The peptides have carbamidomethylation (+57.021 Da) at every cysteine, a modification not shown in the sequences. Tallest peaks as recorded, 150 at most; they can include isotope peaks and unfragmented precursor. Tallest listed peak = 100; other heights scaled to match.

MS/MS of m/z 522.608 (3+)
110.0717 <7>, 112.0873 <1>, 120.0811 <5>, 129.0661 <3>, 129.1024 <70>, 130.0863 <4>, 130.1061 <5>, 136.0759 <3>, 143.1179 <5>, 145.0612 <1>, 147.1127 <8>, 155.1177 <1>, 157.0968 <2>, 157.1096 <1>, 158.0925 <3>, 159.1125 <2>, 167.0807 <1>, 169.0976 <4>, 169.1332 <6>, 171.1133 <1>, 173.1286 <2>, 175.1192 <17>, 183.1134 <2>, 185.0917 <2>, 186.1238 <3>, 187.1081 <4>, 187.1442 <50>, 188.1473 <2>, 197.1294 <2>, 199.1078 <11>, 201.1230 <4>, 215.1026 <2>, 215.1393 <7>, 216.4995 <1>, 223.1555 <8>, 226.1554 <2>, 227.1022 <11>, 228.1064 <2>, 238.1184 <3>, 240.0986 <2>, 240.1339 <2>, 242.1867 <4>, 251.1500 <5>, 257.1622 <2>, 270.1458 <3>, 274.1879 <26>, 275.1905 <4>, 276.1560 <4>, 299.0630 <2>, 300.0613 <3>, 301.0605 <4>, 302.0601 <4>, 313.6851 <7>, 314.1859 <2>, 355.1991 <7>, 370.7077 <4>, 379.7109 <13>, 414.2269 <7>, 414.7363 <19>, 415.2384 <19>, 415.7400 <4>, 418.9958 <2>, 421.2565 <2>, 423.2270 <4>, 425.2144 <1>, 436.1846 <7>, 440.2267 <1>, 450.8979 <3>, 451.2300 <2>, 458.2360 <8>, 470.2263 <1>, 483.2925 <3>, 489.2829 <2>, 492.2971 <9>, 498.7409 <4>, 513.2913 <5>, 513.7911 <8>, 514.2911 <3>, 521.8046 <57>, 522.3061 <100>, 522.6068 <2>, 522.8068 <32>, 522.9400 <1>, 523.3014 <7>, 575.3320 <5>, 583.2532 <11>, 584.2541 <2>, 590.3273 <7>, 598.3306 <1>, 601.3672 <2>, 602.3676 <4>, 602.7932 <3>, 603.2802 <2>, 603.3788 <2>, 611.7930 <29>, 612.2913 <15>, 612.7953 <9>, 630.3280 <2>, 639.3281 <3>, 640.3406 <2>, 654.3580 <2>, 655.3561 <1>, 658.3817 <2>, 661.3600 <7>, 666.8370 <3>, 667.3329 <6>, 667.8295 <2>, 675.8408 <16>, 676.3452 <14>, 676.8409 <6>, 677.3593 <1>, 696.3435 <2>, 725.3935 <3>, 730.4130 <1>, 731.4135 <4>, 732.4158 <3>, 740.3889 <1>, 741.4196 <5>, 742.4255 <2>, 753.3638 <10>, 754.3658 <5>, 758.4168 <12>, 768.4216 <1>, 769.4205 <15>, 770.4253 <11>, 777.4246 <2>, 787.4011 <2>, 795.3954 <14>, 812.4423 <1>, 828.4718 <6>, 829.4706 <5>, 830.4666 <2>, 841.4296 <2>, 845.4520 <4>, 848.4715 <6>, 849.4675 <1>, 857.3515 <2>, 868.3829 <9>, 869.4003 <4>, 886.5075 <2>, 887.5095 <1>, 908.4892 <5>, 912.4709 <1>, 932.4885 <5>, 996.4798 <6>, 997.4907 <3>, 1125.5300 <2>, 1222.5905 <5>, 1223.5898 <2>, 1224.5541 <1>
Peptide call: GSGKQPVATTM[Oxidation]AFVR
Estimated probability: 0.90
Modified residues: oxidation on M11; Elemental formula: C67H112N20O21S; Backbone bonds with an ion: 9 of 14; Organism: Frankia alni; Measured neutral mass: 1564.802 Da
Identified fragments: [(112.0873, "imm. R-NH3"), (120.0811, "imm. F"), (145.0612, "b2"), (157.1096, "y1-H2O"), (158.0925, "y1-NH3"), (175.1192, "y1"), (257.1622, "y2-NH3"), (274.1879, "y2"), (275.1905, "y2 isotope"), (421.2565, "y3"), (440.2267, "b5-H2O"), (458.2360, "b5"), (492.2971, "y4"), (522.6068, "precursor+++"), (522.9400, "precursor+++ isotope"), (575.3320, "y5-CH4SO"), (639.3281, "y5"), (654.3580, "b7"), (655.3561, "b7 isotope"), (725.3935, "b8"), (777.4246, "y7-CH4SO"), (841.4296, "y7"), (912.4709, "y8")]
Further peaks fit a co-eluting peptide: TLKPEKDGLFCEK, charge 3, m/z 522.27; its peaks: y1 147.1127, b2 215.1393, y2 276.1560, y3 436.1846, y4 583.2532, y5 696.3435, y6 753.3638, y7 868.3829, y8 996.4798, y9 1125.5300

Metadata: Sample source (organism): Frankia alni ACN14a. The sample: strain: ACN14a. Protein cleavage by trypsin. MS instrument: Q Exactive.